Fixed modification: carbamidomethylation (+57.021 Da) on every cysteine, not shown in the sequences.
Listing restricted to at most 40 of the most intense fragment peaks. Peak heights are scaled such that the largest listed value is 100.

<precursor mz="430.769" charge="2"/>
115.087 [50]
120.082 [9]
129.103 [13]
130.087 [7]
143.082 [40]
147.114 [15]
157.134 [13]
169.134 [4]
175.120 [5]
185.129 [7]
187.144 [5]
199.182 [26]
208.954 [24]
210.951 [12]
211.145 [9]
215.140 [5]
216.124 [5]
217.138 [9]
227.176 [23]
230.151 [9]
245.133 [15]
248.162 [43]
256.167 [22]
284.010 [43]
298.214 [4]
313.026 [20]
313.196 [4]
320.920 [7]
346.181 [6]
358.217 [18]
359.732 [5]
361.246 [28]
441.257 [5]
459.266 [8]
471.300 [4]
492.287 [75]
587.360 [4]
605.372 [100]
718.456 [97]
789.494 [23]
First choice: AALLMLTK
Confidence in the match: 0.99
Share of listed intensity explained: 82%; Cleavages seen: 7 of 7; Protein match: Cyclin-D1-binding protein 1 (CCNDBP1, O95273); Taxon: Homo sapiens; Measured neutral mass: 859.523 Da
Peak assignments: {"a2+": 115.09, "y1-H2O+": 129.10, "y1-NH3+": 130.09, "b2+": 143.08, "y1+": 147.11, "internal AL-CO": 157.13, "internal AL": 185.13, "internal LT-CO": 187.14, "internal LL-CO": 199.18, "internal LT": 215.14, "internal LM-CO": 217.14, "internal LL": 227.18, "y2-H2O+": 230.15, "internal LM": 245.13, "y2+": 248.16, "b3+": 256.17, "internal ALL": 298.21, "internal MLT": 346.18, "internal LLM": 358.22, "y6++": 359.73, "y3+": 361.25, "internal LMLT": 459.27, "internal LLML": 471.30, "y4+": 492.29, "y5-H2O+": 587.36, "y5+": 605.37, "y6+": 718.46, "y7+": 789.49}

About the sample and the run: Organism(s): Homo sapiens. Fragmentation | HCD.